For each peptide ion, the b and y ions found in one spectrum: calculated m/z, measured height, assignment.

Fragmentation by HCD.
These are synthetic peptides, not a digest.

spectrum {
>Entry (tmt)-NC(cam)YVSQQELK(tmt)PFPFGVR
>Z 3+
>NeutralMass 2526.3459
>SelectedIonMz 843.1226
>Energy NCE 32
Peak m/z,Int.,assignment
175.119,599,y1
575.330,200,y5
645.400,200,y9^2
667.307,200,b3
766.376,400,b4
819.451,999,y7
854.958,799,b10^2
1177.124,200,b16^2
}

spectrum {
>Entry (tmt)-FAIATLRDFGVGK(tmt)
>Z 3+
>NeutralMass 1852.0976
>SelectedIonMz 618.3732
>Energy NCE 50
Peak m/z,Int.,assignment
377.239,629,b1
433.297,470,y2
448.276,999,b2
501.819,10,b7^2
504.295,20,y7^2
532.366,110,y3
559.332,30,b8^2
561.360,679,b3
589.387,210,y4
632.397,490,b4
733.445,200,b5
736.456,120,y5
846.529,40,b6
851.482,60,y6
}

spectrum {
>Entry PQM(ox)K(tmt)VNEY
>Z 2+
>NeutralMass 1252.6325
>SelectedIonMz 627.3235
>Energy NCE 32
Peak m/z,Int.,assignment
182.081,73,y1
226.119,853,b2
365.710,708,b4^2
373.154,208,b3
415.244,999,b5^2
425.167,83,y3
472.265,708,b6^2
536.787,677,b7^2
578.797,94,y7^2
730.412,219,b4
829.480,219,b5
881.493,458,y5
1028.528,614,y6
1156.587,104,y7
}

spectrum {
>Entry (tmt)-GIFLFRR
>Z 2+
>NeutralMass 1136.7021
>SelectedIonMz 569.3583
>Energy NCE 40
Peak m/z,Int.,assignment
175.119,999,y1
287.192,130,b1
400.276,220,b2
482.303,50,b6^2
547.344,430,b3
591.373,10,y4
660.428,370,b4
738.441,20,y5
807.497,180,b5
}

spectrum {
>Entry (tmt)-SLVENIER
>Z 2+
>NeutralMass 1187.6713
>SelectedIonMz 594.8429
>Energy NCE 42
Peak m/z,Int.,assignment
175.119,999,y1
266.148,30,y4^2
304.162,100,y2
317.202,340,b1
417.246,70,y3
430.286,500,b2
529.355,440,b3
531.289,280,y4
658.397,569,b4
660.331,90,y5
759.400,90,y6
772.440,639,b5
872.484,100,y7
885.524,80,b6
1014.567,130,b7
}

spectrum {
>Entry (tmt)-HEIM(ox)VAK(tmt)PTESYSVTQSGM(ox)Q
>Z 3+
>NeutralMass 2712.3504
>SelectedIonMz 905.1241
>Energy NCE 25
Peak m/z,Int.,assignment
147.076,260,y1
294.112,310,y2
351.133,250,y3
367.229,30,b1
378.699,10,b4^2
428.233,30,b5^2
438.165,460,y4
463.752,10,b6^2
496.272,30,b2
566.224,210,y5
609.356,40,b3
642.381,629,b7^2
667.272,410,y6
741.431,50,b9^2
756.391,20,b4
766.340,50,y7
805.952,150,b10^2
849.468,100,b11^2
853.372,80,y8
855.460,30,b5
894.438,30,y14^2
926.497,30,b6
929.956,20,y15^2
931.000,300,b12^2
974.516,250,b13^2
1024.050,999,b14^2
1074.574,579,b15^2
1103.467,40,y10
1138.604,819,b16^2
1182.120,400,b17^2
1210.630,330,b18^2
1232.510,10,y11
1283.755,40,b7
1284.148,230,b19^2
1430.610,90,y13
}

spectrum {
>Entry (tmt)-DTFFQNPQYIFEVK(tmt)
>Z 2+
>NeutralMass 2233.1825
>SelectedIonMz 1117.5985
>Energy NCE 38
Peak m/z,Int.,assignment
345.197,699,b1
376.276,969,y1
446.245,599,b2
475.344,639,y2
593.313,859,b3
604.387,370,y3
740.382,779,b4
751.455,679,y4
864.539,270,y5
868.440,849,b5
982.483,999,b6
1027.603,240,y6
1207.594,250,b8
1252.714,599,y8
1366.757,160,y9
1370.658,120,b9
}

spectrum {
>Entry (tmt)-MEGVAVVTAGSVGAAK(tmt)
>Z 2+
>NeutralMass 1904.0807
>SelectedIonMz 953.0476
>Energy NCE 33
Peak m/z,Int.,assignment
361.211,350,b1
376.276,589,y1
447.313,390,y2
490.253,539,b2
518.350,190,y3
547.275,350,b3
575.371,669,y4
646.343,779,b4
674.440,220,y5
717.380,909,b5
761.472,150,y6
816.449,999,b6
818.493,539,y7
889.530,330,y8
915.517,669,b7
990.578,729,y9
1016.565,220,b8
1087.602,140,b9
1089.646,609,y10
1144.623,110,b10
1188.715,250,y11
1231.655,110,b11
1259.752,360,y12
1330.724,60,b12
1358.820,40,y13
1387.745,50,b13
1415.842,140,y14
1458.782,40,b14
1529.819,50,b15
1544.885,90,y15
}

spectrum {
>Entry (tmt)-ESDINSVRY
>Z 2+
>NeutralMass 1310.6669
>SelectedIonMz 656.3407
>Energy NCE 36
Peak m/z,Int.,assignment
182.081,30,y1
338.182,60,y2
359.213,170,b1
437.251,60,y3
446.245,50,b2
524.283,60,y4
561.272,999,b3
565.804,270,b8^2
638.326,70,y5
674.356,390,b4
751.410,649,y6
788.399,410,b5
866.437,50,y7
875.431,400,b6
953.469,250,y8
974.499,130,b7
}